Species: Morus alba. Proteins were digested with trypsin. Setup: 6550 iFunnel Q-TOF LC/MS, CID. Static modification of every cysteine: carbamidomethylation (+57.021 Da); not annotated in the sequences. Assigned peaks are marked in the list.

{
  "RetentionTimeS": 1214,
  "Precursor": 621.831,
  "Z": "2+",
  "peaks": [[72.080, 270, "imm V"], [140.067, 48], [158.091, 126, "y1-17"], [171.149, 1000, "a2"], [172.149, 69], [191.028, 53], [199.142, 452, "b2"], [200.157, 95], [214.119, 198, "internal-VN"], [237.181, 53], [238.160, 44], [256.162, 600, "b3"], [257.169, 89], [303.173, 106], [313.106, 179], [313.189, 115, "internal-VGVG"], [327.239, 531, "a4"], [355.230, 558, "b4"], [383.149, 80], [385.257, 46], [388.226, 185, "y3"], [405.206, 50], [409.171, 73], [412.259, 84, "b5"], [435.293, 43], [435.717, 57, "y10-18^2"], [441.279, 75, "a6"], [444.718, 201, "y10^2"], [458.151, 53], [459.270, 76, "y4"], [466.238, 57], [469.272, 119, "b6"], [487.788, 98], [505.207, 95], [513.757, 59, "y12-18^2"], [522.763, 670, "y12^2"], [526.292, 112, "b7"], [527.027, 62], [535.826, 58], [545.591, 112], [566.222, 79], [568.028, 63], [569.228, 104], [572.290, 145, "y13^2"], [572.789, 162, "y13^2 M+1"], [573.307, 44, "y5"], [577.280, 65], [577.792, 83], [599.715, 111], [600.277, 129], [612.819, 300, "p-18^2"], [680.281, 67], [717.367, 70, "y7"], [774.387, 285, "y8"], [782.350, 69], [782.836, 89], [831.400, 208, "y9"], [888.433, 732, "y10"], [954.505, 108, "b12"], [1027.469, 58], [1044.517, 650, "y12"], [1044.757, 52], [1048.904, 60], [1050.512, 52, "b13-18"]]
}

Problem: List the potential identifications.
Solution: VVGVGGGGSNAVNR 0.99

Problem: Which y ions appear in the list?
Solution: y3, y4, y5, y7, y8, y9, y10, y12 and y13.